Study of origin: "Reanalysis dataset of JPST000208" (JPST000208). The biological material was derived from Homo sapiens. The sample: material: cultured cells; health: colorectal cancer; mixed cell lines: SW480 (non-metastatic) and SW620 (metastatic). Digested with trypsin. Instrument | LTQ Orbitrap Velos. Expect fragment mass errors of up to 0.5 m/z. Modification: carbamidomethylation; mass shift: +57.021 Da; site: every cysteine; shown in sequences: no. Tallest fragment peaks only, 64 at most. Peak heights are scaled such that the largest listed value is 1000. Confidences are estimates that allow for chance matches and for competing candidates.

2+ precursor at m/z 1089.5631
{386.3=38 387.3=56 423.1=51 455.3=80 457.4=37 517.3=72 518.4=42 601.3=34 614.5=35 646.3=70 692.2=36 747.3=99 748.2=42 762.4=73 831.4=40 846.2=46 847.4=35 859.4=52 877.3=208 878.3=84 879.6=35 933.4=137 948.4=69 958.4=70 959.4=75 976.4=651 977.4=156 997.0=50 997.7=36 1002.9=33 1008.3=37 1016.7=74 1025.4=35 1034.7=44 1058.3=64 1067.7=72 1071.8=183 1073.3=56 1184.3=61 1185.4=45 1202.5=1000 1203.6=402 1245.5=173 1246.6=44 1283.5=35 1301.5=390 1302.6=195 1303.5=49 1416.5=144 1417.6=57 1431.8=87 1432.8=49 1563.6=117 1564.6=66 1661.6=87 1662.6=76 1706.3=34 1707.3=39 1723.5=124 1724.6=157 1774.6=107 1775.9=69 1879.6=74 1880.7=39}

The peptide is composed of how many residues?
20 residues long.

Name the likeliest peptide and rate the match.
GKLGVCFDVPTASVTEIQEK
ID confidence: near certain, 99%
Close rivals: n/a

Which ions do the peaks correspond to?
{"517.3": "y4", "646.3": "y5", "747.3": "y6", "846.2": "y7", "933.4": "y8", "1202.5": "y11", "1301.5": "y12", "1416.5": "y13", "1563.6": "y14", "1723.5": "y15", "1879.6": "y17", "997.0": "y18^2", "455.3": "b5", "762.4": "b7", "877.3": "b8", "976.4": "b9", "1073.3": "b10", "1245.5": "b12", "1431.8": "b14", "1661.6": "b16", "1774.6": "b17", "1184.3": "y11-H2O", "1283.5": "y12-H2O", "859.4": "b8-H2O", "958.4": "b9-H2O", "959.4": "b9-NH3", "948.4": "a9", "748.2": "y6 isotope", "878.3": "b8 isotope", "977.4": "b9 isotope", "1185.4": "y11-H2O isotope", "1203.6": "y11 isotope", "1246.6": "b12 isotope", "1302.6": "y12 isotope", "1417.6": "y13 isotope", "1432.8": "b14 isotope", "1564.6": "y14 isotope", "1662.6": "b16 isotope", "1724.6": "y15 isotope", "1880.7": "y17 isotope"}

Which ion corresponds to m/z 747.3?
m/z 747.3 = y6; the last 6 residues (TEIQEK), charge 1+.

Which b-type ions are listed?
b5, b7, b8, b9, b10, b12, b14, b16 and b17.